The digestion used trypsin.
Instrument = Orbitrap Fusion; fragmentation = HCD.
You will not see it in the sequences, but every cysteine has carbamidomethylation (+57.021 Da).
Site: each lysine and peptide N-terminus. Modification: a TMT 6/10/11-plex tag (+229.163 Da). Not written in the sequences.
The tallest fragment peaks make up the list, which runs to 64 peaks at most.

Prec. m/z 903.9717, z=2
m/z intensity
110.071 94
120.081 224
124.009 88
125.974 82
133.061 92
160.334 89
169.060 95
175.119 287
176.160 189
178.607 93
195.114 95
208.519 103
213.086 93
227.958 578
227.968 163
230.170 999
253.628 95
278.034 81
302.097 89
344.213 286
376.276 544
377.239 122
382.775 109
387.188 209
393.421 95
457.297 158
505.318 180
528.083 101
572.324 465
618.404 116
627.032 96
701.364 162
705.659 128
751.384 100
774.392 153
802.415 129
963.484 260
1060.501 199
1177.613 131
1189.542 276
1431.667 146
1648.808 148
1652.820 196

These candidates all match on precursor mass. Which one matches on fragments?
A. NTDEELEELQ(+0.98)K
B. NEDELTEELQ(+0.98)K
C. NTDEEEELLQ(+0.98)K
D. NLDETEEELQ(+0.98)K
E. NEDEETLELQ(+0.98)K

D = NLDETEEELQ(+0.98)K.

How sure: 0.99
Peak identities: 230.17 = cleaved tag, 344.21 = b1+, 376.28 = y1+, 457.30 = b2+, 505.32 = y2+, 572.32 = b3+, 618.40 = y3+, 701.36 = b4+, 802.42 = b5+, 1060.50 = b7+, 1189.54 = b8+, 1431.67 = b10+